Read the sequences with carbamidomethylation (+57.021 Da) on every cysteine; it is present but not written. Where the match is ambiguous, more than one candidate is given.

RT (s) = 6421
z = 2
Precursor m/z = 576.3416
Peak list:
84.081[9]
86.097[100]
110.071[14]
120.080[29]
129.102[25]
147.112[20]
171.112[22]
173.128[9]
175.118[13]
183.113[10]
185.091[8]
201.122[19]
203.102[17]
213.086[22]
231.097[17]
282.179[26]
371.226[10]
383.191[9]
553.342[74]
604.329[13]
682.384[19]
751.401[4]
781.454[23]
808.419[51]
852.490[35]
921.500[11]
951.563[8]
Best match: VTVAVEPPIAR [0.99]
Mods: none
Elemental formula: C52H90N14O15
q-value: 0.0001
Taxon: Pseudomonas putida
Order taken from the database: V1-T2, P7-A10
What each peak is: imm(L/I) at 86.097, y5 at 553.342, y8 at 852.490, b3-H2O at 282.179, y7 at 781.454, VA internal at 171.112, b2 at 201.122, y6 at 682.384, y1 at 175.118, b2-H2O at 183.113, b4 at 371.226, a2 at 173.128, y9 at 951.563
Looks chimeric with: ETLGFQTEVK [z=2] - y1 at 147.112, b2 at 231.097, y5 at 604.329, y6 at 751.401, y7 at 808.419, y8 at 921.500

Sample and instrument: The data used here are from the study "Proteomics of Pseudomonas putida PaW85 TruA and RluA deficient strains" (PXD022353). This one is from Pseudomonas putida KT2440. Protein digestion was performed with trypsin. Instrument used: LTQ Orbitrap XL.